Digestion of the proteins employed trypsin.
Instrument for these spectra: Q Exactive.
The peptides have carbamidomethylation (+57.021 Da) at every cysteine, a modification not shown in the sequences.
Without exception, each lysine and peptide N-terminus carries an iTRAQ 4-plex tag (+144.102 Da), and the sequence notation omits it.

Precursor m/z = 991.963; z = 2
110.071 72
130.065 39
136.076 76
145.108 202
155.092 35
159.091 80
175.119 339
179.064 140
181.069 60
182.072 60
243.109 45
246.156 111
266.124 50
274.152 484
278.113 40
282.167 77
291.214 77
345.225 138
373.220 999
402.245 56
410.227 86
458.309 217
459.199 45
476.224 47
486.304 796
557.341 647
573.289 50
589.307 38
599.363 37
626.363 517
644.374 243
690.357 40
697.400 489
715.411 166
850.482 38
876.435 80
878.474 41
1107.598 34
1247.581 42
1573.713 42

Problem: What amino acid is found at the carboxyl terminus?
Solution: Arginine [R].

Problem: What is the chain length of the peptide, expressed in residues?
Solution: 13 residues in total.

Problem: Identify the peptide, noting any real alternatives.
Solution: HQYYNQEWTLWDR
P(correct): 0.99

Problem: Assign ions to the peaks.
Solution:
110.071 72 Imm-H
130.065 39 unassigned
136.076 76 Imm-Y
145.108 202 whole tag
155.092 35 unassigned
159.091 80 Imm-W
175.119 339 y1
179.064 140 unassigned
181.069 60 unassigned
182.072 60 unassigned
243.109 45 unassigned
246.156 111 unassigned
266.124 50 unassigned
274.152 484 unassigned
278.113 40 unassigned
282.167 77 b1
291.214 77 unassigned
345.225 138 unassigned
373.220 999 unassigned
402.245 56 unassigned
410.227 86 b2
458.309 217 unassigned
459.199 45 y3-NH3
476.224 47 y3
486.304 796 unassigned
557.341 647 unassigned
573.289 50 b3
589.307 38 y4
599.363 37 unassigned
626.363 517 unassigned
644.374 243 unassigned
690.357 40 y5
697.400 489 unassigned
715.411 166 unassigned
850.482 38 unassigned
876.435 80 y6
878.474 41 unassigned
1107.598 34 unassigned
1247.581 42 y9
1573.713 42 y11